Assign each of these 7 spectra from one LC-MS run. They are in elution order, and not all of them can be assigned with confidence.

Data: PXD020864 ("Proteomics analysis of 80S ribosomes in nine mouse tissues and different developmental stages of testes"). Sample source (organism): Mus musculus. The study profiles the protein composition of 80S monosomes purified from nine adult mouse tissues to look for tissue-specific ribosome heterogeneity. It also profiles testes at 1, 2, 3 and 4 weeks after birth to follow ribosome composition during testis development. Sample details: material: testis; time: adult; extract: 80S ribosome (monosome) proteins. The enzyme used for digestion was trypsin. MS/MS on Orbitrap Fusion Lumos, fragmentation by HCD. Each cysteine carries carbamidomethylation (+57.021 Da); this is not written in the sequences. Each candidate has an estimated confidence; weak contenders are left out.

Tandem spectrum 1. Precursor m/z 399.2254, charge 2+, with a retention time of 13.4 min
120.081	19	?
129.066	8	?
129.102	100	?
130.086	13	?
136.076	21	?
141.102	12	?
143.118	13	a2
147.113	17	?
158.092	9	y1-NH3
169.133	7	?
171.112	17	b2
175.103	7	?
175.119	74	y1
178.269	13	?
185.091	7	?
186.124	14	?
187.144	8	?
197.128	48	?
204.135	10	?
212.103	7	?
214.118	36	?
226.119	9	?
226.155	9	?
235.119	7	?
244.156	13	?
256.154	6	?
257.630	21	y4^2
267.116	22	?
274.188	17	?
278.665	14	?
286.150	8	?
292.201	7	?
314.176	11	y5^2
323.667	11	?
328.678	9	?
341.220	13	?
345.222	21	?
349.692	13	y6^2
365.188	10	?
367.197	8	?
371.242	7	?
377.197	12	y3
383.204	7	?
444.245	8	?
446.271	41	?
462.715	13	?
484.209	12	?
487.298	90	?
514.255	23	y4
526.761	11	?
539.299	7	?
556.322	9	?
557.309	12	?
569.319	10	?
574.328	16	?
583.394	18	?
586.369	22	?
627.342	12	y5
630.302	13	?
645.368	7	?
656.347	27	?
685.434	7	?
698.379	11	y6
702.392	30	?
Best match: VALHMAR (leaning)

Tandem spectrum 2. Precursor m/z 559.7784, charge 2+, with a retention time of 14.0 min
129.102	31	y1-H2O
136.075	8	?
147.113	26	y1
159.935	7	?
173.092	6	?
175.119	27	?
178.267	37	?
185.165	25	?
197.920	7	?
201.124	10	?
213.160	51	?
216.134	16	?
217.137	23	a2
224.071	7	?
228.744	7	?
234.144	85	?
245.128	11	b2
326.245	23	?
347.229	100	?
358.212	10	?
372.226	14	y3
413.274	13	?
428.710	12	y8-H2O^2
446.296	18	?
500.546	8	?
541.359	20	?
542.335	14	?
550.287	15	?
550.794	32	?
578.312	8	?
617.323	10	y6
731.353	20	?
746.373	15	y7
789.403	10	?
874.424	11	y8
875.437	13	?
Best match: MLQESGTPQK (fairly confident)
Molecular formula: C46H79N13O17S | From protein: Hormone-sensitive lipase (Lipe, E9Q4M2) | Species: Mus musculus | Order not fixed by the main ion series: M1-L2, S5-T7, P8-Q9

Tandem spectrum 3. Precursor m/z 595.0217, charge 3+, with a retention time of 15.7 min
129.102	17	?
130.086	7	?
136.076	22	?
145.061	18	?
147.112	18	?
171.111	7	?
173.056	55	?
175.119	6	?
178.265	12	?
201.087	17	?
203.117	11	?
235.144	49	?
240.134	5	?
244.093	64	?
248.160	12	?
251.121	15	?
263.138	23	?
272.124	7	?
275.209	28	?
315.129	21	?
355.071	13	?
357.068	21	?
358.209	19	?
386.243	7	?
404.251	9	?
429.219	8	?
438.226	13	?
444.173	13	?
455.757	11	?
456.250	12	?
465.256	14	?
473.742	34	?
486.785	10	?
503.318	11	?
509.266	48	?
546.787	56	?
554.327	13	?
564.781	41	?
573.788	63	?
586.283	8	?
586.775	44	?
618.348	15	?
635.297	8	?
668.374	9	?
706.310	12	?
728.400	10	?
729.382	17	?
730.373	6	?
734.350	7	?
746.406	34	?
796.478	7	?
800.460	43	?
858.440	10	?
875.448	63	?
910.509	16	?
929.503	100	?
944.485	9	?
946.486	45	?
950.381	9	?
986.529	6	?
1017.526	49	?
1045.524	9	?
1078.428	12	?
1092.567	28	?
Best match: unassigned

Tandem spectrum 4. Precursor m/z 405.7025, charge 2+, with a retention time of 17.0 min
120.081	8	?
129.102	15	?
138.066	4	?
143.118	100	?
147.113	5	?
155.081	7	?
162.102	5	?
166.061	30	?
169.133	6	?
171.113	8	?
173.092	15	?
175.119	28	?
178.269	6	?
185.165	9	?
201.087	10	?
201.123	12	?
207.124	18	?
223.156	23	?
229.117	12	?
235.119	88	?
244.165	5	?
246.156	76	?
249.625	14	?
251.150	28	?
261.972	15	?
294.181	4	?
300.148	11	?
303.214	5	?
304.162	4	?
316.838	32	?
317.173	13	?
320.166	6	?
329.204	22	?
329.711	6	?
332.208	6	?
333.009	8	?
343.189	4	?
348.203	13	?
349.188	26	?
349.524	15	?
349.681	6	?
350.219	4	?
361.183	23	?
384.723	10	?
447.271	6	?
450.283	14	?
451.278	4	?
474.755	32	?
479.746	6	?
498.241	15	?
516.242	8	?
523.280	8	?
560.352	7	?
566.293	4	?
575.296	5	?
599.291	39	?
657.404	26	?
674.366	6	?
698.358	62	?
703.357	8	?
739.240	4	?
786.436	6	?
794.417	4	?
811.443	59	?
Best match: unassigned
Some peaks fit a peptide that may have been co-isolated: GIPHLVTHDAR [z=3] - 171.11 = b2, 175.12 = y1, 246.16 = y2, 361.18 = y3, 498.24 = y4, 599.29 = y5, 698.36 = y6, 811.44 = y7

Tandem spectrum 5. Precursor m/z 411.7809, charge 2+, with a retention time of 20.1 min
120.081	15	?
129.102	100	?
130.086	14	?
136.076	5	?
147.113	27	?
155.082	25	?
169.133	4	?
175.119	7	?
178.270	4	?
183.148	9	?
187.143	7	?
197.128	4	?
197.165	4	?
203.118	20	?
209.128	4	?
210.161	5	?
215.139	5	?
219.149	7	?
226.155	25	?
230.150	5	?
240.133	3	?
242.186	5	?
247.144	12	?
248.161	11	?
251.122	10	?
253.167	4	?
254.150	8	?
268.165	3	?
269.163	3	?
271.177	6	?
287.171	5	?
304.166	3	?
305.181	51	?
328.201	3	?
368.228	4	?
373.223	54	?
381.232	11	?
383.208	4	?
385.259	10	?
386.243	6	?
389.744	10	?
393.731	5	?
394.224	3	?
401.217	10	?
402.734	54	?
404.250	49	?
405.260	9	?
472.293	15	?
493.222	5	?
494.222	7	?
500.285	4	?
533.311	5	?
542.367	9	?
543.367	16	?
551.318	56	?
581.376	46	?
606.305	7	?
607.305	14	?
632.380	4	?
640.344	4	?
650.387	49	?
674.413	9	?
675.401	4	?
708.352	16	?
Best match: unassigned

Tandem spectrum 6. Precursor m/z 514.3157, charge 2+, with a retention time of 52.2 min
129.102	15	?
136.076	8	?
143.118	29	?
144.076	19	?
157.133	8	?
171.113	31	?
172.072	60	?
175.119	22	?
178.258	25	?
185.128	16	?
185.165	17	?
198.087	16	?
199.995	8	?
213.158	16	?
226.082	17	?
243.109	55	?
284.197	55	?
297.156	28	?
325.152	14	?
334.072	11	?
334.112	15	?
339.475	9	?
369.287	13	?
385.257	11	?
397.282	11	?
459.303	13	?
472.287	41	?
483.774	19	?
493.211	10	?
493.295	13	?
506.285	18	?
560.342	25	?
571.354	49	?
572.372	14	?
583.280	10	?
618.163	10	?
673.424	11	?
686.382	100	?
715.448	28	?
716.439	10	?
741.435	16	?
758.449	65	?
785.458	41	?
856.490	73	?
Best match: unknown

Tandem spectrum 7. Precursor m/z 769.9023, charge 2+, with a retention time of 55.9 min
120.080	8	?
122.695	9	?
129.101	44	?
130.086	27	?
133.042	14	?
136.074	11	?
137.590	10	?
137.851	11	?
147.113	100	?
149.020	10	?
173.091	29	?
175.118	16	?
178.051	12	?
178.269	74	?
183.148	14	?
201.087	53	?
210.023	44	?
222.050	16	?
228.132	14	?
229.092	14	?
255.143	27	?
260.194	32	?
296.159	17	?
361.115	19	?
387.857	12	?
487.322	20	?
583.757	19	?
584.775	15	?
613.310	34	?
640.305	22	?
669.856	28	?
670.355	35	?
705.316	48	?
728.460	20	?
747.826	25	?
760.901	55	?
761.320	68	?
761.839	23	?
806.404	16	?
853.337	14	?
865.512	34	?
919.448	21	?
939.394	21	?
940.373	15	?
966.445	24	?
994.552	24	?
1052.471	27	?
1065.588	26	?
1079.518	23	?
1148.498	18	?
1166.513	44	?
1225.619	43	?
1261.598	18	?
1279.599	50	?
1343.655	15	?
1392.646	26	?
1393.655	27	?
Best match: no peptide assigned